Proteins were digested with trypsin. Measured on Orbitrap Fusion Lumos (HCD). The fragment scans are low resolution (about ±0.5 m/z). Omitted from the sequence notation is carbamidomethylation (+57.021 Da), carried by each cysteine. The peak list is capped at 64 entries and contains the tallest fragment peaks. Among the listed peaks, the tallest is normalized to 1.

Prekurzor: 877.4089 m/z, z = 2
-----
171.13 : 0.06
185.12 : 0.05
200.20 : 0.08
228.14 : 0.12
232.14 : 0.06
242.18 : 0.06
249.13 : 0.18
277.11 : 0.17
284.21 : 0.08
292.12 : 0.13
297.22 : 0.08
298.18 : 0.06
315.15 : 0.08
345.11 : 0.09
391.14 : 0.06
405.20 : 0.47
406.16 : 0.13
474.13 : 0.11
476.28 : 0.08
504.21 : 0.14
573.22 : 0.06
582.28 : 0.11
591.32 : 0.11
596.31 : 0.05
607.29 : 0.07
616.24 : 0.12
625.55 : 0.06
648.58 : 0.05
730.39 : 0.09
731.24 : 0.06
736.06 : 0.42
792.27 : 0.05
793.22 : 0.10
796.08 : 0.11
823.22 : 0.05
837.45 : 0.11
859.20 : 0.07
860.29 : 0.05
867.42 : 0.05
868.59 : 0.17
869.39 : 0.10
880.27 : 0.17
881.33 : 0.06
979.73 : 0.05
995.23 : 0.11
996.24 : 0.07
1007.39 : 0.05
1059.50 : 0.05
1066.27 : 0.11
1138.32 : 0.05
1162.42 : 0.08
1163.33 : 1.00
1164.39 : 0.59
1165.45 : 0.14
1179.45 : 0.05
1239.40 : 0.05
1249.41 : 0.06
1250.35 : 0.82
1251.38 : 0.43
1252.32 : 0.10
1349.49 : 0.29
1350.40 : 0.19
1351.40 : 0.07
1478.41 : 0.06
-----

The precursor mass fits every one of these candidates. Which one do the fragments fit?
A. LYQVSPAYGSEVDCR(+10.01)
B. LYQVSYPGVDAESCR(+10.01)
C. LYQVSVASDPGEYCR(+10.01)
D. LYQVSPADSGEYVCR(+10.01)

D, namely LYQVSPADSGEYVCR(+10.01).

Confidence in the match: 0.99
Fragment annotation: y10 (1163.33) | y11 (1250.35) | y10 iso1 (1164.39) | b3 (405.20) | y11 iso1 (1251.38) | y5 (736.06) | y12 (1349.49) | y12 iso1 (1350.40) | a2 (249.13) | y7 (880.27) | precursor-H2O++ (868.59) | b2 (277.11) | b4 (504.21) | b3 iso1 (406.16) | y10++ (582.28) | y9 (1066.27) | b5 (591.32) | y8 (995.23) | y6 (793.22) | y13-H2O++ (730.39) | y2 (345.11) | a4 (476.28) | y4 (607.29) | y8 iso1 (996.24) | y7 iso1 (881.33) | b5-H2O (573.22) | y1 (185.12)